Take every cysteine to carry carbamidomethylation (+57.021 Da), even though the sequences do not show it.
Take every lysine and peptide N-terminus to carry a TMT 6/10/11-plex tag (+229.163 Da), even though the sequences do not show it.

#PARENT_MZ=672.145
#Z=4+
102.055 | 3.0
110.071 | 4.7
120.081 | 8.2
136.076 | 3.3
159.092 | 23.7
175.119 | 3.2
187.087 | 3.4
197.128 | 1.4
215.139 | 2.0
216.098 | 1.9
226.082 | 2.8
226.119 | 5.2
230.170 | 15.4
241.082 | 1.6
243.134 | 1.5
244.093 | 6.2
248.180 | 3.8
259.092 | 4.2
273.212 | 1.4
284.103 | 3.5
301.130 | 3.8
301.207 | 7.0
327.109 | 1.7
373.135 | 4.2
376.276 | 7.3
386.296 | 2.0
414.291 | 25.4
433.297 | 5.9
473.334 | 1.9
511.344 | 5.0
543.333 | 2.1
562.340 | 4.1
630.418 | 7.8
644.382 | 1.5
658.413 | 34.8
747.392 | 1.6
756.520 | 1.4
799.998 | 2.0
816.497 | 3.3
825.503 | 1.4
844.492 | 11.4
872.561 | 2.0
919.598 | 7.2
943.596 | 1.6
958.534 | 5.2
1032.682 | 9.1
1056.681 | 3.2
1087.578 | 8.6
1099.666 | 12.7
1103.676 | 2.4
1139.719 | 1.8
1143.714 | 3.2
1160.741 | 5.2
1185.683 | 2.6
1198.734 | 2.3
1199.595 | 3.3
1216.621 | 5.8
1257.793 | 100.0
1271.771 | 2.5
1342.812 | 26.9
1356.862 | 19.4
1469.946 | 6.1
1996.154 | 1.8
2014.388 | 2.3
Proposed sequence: ALPFWNEEIVPQIKEGK - secure, 99%
PTMs: only the fixed ones
Chemical formula: C118[13C]12H204N25[15N]3O32
Theoretical neutral mass: 2684.5510 Da
Share of listed intensity explained: 80%
Bonds covered: 16 of 16
Neutral mass: 2684.551 Da
Stretches of unproven order: none
Fragment matches: y1 = 376.276; y2 = 433.297; y3 = 562.340; y4 = 919.598; y5 = 1032.682; y6 = 1160.741; y7 = 1257.793; y8 = 1356.862; y9 = 1469.946; y10++ = 799.998; b1 = 301.207; b2 = 414.291; b3 = 511.344; b4 = 658.413; b5 = 844.492; b6 = 958.534; b7 = 1087.578; b8 = 1216.621; y6-NH3 = 1143.714; b8-NH3 = 1199.595; a1 = 273.212; a2 = 386.296; a4 = 630.418; a5 = 816.497; int VP = 197.128; int EI-CO = 215.139; int NE-CO = 216.098; int NE-H2O = 226.082; int PQ = 226.119; int EE-H2O = 241.082; int EI = 243.134; int NE = 244.093; int EE = 259.092; int WN = 301.130; int NEE = 373.135; int PQIKE = 825.503; immonium E = 102.055; immonium F = 120.081; immonium W = 159.092; tag ion = 230.170

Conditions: Sample from Homo sapiens. Sample details: material: esophageal biopsy; multiplexed: Barrett's esophagus, paired adjacent normal and non-Barrett's control biopsies. The digesting enzyme was trypsin. MS/MS acquired on Q Exactive HF-X. Note that fragments of known charge are reported as if singly charged.